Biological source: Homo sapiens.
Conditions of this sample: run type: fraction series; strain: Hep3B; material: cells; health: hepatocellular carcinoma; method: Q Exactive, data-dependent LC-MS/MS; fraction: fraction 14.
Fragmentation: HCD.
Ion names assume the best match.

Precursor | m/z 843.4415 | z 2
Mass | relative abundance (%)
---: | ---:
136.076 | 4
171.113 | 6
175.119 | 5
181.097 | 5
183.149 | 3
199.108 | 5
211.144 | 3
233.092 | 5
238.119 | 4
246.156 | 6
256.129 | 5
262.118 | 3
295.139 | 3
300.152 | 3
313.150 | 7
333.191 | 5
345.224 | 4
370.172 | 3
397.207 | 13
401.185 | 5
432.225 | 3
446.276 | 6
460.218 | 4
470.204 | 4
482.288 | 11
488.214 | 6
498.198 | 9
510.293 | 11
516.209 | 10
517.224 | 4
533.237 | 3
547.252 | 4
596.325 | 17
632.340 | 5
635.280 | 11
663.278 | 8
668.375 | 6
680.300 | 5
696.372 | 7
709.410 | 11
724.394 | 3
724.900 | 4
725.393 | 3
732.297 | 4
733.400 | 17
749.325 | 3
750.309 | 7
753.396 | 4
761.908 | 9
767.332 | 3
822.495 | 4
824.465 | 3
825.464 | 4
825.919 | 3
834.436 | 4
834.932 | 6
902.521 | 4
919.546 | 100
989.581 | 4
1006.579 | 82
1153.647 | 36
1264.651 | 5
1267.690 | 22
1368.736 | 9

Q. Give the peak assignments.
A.
mz,ion
175.119,y1 +R
246.156,y2 +A
345.224,y3 +V
596.325,y5 +NH
709.410,y6 +I
822.495,y7 +I
919.546,y8 +P
1006.579,y9 +S
1153.647,y10 +F
1267.690,y11 +N
1368.736,y12 +T
733.400,y13++ +P
761.908,y14++ +G
533.237,b5
680.300,b6 +F
767.332,b7 +S
902.521,y8-NH3
724.394,y13-H2O++
753.396,y14-NH3++
401.185,b4-H2O
516.209,b5-NH3
663.278,b6-NH3
749.325,b7-H2O
750.309,b7-NH3
834.436,prec-H2O++
834.932,prec-NH3++
171.113,internal VA
181.097,internal PT-H2O
183.149,internal PI-CO
199.108,internal PT
211.144,internal PI
238.119,internal GPT-H2O
256.129,internal GPT
262.118,internal NF
295.139,internal PTN-H2O
313.150,internal PTN
370.172,internal GPTN
460.218,internal PTNF
547.252,internal PTNFS
136.076,immonium Y
724.900,y13-H2O++ 13C

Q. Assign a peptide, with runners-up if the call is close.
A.
1. YGPTNFSPIINHVAR (99%)

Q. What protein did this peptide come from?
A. Copine-3 (CPNE3, O75131), residues 392 to 406.

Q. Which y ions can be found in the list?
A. y1, y2, y3, y5, y6, y7, y8, y9, y10, y11, y12, y13 and y14.

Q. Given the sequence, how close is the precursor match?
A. By calculation the m/z is 843.4415, which means an error of -0.1 ppm.

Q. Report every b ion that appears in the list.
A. b5, b6 and b7.